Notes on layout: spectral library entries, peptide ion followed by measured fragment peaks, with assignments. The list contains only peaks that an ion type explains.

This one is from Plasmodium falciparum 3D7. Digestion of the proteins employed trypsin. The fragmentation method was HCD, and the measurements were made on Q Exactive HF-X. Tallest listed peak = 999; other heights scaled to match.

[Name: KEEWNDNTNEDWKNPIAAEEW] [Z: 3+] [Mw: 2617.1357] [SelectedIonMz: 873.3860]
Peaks
205.098  897 (y1+)
282.183  179 (internal PIA)
316.130  999 (y2-H2O+)
330.131  129 (internal AEE)
334.139  170 (y2+)
353.220  193 (internal PIAA)
401.168  146 (internal AAEE)
445.171  106 (y3-H2O+)
802.342  178 (b6+)
902.384  202 (b14++)
916.386  95 (b7+)
999.433  159 (b8-H2O+)
1017.429  97 (b8+)
1131.480  109 (b9+)
1260.529  85 (b10+)
1375.549  271 (b11+)
1561.622  201 (b12+)
$$$$
Assignment confidence: confident